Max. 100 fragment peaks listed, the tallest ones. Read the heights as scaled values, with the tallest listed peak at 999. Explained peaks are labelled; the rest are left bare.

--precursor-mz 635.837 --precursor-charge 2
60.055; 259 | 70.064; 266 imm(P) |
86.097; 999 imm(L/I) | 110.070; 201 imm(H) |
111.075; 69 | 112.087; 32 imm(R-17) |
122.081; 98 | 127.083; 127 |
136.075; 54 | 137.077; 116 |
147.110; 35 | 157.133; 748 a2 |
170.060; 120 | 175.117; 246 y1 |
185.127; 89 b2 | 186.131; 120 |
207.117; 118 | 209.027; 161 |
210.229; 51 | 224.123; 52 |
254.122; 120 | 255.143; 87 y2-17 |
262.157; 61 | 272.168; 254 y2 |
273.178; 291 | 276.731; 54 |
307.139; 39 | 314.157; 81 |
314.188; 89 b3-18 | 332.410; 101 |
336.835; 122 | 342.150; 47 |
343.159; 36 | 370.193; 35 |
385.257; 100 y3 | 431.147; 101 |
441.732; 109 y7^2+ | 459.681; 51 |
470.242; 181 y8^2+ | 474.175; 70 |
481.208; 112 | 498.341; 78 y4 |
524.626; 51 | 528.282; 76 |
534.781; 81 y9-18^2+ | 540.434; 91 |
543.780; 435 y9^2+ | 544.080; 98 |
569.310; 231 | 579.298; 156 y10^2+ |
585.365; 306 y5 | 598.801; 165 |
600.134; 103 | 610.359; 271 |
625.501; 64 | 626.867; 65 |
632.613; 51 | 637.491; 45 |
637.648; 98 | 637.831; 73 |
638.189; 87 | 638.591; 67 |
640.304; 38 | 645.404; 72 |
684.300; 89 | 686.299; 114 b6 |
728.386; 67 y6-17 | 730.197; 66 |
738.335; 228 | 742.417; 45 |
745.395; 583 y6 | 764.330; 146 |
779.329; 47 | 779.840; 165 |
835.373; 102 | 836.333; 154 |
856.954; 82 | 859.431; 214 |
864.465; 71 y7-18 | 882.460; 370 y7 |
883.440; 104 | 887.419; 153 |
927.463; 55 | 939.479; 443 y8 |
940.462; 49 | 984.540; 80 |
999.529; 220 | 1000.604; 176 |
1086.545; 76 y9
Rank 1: LAFGHC[Carbamidomethyl]SLLPR
P(correct): 0.99
Modified residues: carbamidomethylation on C6; Molecular formula: C57H91N17O14S; Theoretical neutral mass: 1269.6652 Da; Backbone bonds with an ion: 10 of 10; Measured neutral mass: 1269.659 Da; Residues the ladder does not order: none

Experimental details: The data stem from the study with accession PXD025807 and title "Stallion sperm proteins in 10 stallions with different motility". Origin (species): Equus caballus. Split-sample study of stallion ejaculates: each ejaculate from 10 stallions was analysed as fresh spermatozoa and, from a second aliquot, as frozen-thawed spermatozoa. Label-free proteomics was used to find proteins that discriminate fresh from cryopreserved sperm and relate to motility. Sample conditions: material: spermatozoa; method: reversed-phase UHPLC, positive ESI, Q-TOF, auto MS/MS, label-free. Digestion was done with trypsin. The peptide ions were fragmented by CID.